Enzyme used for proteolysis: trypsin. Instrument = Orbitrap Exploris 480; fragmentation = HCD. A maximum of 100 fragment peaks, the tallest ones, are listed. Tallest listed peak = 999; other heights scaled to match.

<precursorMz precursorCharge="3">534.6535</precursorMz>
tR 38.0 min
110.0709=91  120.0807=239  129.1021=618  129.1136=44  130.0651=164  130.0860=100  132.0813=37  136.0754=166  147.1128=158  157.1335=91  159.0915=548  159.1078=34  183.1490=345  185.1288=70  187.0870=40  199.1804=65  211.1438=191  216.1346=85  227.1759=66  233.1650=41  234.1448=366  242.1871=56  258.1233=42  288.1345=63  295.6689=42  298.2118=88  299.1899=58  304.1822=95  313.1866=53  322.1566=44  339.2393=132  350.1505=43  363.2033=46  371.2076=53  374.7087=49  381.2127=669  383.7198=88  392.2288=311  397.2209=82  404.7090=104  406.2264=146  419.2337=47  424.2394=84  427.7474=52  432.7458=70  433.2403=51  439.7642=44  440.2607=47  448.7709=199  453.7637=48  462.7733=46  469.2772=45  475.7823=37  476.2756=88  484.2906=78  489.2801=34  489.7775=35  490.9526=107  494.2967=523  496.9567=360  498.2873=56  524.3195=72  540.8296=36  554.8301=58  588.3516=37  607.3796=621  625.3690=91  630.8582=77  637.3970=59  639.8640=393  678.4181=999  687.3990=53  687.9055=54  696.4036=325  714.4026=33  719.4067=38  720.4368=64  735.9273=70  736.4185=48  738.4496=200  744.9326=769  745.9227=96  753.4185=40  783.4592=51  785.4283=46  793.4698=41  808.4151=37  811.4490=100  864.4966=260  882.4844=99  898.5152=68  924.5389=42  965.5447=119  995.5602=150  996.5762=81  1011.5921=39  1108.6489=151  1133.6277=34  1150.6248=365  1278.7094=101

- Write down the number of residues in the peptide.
  14 residues long.

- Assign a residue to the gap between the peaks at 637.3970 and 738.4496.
  Delta = 101.0526; match: threonine (T) (residue mass 101.0477).

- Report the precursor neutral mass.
  In daltons, 1600.939, from (m/z − 1.00728) × 3.

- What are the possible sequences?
  1) LPLKGQTWALIFSK - 0.99

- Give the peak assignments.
  147.1128,y_1
234.1448,y_2
381.2127,y_3
494.2967,y_4
607.3796,y_5
678.4181,y_6
864.4966,y_7
965.5447,y_8
1150.6248,y_10
1278.7094,y_11
639.8640,y_11^2+
696.4036,y_12^2+
744.9326,y_13^2+
496.9567,y_13^3+
211.1438,b_2
637.3970,b_6
738.4496,b_7
462.7733,b_8^2+
995.5602,b_9
498.2873,b_9^2+
1108.6489,b_10
554.8301,b_10^2+
129.1021,y_1-18
130.0860,y_1-17
216.1346,y_2-18
363.2033,y_3-18
424.2394,y_7-17^2+
630.8582,y_11-18^2+
687.3990,y_12-18^2+
735.9273,y_13-18^2+
736.4185,y_13-17^2+
720.4368,b_7-18
453.7637,b_8-18^2+
489.2801,b_9-18^2+
489.7775,b_9-17^2+
183.1490,a_2
157.1335,int(AL-28)
185.1288,int(AL)
199.1804,int(LI-28)
227.1759,int(LI)
242.1871,int(LK)
258.1233,int(WA)
288.1345,int(TW)
298.2118,int(ALI)
339.2393,int(PLK)
371.2076,int(WAL)
484.2906,int(WALI)
524.3195,int(PLKGQ)
625.3690,int(PLKGQT)
120.0807,immonium F
159.0915,immonium W
687.9055,y_12-18^2+ 13C